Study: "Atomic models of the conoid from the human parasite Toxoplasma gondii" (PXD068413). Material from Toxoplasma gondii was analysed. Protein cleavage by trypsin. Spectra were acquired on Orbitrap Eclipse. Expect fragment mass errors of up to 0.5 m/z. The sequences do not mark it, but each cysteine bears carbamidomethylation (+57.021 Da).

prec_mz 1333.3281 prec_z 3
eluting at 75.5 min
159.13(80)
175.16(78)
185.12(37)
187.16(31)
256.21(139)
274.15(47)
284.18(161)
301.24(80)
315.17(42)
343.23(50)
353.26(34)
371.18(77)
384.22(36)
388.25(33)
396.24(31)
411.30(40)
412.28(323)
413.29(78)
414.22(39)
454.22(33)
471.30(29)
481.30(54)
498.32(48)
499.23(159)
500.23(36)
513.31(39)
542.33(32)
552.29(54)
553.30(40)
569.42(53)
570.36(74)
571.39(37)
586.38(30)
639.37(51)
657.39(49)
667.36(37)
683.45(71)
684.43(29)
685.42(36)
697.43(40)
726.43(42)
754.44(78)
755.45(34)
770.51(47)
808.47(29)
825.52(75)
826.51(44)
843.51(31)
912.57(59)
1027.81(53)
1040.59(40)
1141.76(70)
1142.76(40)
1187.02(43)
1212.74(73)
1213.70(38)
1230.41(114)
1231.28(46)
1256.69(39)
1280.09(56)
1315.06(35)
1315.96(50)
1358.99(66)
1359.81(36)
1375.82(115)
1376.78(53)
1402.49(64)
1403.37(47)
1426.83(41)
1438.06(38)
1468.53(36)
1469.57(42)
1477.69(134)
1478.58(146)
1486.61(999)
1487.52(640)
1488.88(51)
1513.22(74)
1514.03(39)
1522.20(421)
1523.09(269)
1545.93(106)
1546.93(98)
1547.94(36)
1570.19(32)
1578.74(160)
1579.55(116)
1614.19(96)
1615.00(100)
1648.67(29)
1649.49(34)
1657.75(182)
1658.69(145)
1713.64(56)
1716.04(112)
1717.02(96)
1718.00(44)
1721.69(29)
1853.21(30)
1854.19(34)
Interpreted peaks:
175.16 y1
411.30 y3
498.32 y4
569.42 y5
697.43 y6
912.57 y8
1040.59 y9
1141.76 y10
1212.74 y11
1375.82 y12
1488.88 y13
1545.93 y14
1716.04 y16
1853.21 y17
1230.41 y23++
1358.99 y26++
1402.49 y27++
1438.06 y28++
1486.61 y29++
1522.20 y30++
1614.19 y32++
1657.75 y33++
1721.69 y34++
187.16 b2
685.42 b6
843.51 b8
754.44 b7-H2O
256.21 b3-H2O or y2-H2O
1477.69 y29-H2O++ or y29-NH3++
1578.74 y31++ or b32-H2O++
159.13 immonium W
1142.76 y10 isotope
1213.70 y11 isotope
1376.78 y12 isotope
1546.93 y14 isotope
1717.02 y16 isotope
1854.19 y17 isotope
Best hit: SVSPWQSALAPASSAVSSTETTHGIGIYATQSQQASHVR
ID confidence: 98%
Formula: C171H269N51O60; Monoisotopic mass: 3996.9566 Da; Intensity explained: 47%; Neutral mass: 3996.962 Da